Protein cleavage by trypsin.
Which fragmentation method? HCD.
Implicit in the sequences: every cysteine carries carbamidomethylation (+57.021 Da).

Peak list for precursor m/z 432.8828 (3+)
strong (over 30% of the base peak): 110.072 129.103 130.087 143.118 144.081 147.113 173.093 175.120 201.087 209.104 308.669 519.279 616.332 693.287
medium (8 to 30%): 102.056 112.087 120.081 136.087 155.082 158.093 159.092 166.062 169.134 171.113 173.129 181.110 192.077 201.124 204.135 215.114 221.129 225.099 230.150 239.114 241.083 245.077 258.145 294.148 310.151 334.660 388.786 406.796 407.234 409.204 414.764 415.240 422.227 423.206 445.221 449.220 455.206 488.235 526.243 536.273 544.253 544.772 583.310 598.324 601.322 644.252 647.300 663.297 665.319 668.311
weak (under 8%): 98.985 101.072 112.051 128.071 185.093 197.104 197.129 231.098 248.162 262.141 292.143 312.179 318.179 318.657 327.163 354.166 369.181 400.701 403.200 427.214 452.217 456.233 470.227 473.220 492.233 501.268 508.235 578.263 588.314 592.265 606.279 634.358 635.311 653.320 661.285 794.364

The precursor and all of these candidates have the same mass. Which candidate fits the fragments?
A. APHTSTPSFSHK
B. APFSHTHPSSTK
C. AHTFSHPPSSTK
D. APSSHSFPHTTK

Result: C, AHTFSHPPSSTK. The matched b and y ions number 1 for A, 5 for B, 10 for C and 3 for D.

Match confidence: 0.99
Labelled peaks:
110.072 Imm-H
120.081 Imm-F
129.103 y1-H2O
130.087 y1-NH3
147.113 y1
181.110 a2
209.104 b2
230.150 y2-H2O
248.162 y2
292.143 b3-H2O
308.669 y6^2
310.151 b3
369.181 int. PPSS
409.204 y11^3
422.227 y4
470.227 int. PPSST
501.268 y5-H2O
519.279 y5
526.243 b5-H2O
544.253 b5
544.772 y10^2
598.324 y6-H2O
616.332 y6
663.297 b6-H2O